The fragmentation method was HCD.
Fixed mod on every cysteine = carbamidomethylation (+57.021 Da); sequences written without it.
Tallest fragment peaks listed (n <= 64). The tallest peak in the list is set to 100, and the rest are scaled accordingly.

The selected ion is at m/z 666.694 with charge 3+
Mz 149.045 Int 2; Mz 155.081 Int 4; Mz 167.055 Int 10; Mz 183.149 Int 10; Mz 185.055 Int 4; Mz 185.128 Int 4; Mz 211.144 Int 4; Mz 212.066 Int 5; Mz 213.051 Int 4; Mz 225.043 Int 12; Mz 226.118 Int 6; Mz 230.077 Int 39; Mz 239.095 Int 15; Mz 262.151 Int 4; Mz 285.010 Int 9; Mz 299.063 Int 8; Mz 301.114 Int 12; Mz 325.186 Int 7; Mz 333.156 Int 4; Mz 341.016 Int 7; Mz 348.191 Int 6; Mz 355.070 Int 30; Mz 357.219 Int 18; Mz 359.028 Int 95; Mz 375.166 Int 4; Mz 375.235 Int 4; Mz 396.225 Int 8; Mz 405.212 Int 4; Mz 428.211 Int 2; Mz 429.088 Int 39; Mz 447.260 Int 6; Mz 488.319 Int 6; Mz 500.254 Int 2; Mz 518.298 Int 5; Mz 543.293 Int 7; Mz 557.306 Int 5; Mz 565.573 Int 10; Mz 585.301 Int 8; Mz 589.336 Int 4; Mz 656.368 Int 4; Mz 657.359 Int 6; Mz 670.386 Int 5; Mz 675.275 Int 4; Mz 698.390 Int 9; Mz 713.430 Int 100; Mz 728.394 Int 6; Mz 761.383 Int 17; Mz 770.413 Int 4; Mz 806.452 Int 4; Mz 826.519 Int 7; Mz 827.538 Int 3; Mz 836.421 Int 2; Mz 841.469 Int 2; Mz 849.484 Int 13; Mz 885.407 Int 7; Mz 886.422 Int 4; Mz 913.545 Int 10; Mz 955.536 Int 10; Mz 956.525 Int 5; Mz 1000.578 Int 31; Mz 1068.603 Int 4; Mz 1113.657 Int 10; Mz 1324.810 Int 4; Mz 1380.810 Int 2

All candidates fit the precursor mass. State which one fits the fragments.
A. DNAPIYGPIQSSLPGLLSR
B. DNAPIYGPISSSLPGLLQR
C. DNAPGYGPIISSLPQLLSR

C, sequence DNAPGYGPIISSLPQLLSR. Counting the matched b and y ions gives 6 for A, 3 for B and 15 for C.

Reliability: 0.99
Labelled peaks:
212.066	b2-H2O
213.051	b2-NH3
226.118	internal APG
230.077	b2
262.151	y2
301.114	b3
357.219	y6++
375.166	internal PGYG
375.235	y3
488.319	y4
585.301	internal PGYGPI
675.275	b7
713.430	y6
826.519	y7
849.484	y16++
885.407	b9
913.545	y8
1000.578	y9
1113.657	y10
1380.810	y13